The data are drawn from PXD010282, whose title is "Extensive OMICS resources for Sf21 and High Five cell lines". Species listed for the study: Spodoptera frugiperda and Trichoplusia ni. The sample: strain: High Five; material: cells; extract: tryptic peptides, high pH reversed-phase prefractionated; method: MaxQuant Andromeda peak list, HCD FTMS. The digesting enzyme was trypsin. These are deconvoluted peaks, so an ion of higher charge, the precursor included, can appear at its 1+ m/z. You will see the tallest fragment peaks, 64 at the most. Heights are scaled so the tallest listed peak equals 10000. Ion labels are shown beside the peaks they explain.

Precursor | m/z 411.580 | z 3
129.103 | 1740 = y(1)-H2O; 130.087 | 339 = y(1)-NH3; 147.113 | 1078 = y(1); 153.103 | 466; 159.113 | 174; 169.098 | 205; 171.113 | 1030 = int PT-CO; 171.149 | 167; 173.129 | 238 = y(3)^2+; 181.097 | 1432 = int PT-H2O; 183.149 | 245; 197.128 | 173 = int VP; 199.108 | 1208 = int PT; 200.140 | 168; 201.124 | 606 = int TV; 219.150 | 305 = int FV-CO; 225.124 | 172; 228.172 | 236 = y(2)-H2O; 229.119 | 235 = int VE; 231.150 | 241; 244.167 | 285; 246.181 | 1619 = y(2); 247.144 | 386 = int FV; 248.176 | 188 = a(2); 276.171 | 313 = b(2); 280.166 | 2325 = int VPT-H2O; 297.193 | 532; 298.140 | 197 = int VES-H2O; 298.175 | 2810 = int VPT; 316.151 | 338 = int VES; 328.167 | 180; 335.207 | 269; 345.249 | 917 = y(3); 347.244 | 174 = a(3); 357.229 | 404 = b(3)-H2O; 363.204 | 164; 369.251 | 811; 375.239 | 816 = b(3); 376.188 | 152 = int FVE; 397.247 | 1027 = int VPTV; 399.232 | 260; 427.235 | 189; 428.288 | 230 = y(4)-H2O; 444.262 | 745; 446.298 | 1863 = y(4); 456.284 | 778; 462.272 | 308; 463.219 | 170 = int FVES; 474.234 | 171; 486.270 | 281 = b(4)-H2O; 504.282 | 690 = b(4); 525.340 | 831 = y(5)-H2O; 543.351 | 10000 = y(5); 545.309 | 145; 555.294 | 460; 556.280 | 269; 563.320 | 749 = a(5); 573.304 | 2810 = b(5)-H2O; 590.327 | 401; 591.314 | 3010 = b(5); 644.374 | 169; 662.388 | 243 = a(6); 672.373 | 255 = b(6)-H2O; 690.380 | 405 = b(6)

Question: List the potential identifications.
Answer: KFVESVPTVVK 99%

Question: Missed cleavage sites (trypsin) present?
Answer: The sequence shows 1: after K1.

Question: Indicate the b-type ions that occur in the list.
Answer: b2, b3, b4, b5 and b6.

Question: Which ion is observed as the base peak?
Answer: The m/z 543.351 peak is y(5), meaning the last 5 residues (PTVVK), charge 1+.

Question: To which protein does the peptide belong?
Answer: 39S ribosomal protein L12, mitochondrial (LOC113494754, A0A7E5VL31, Trichoplusia ni), residues 146 to 156.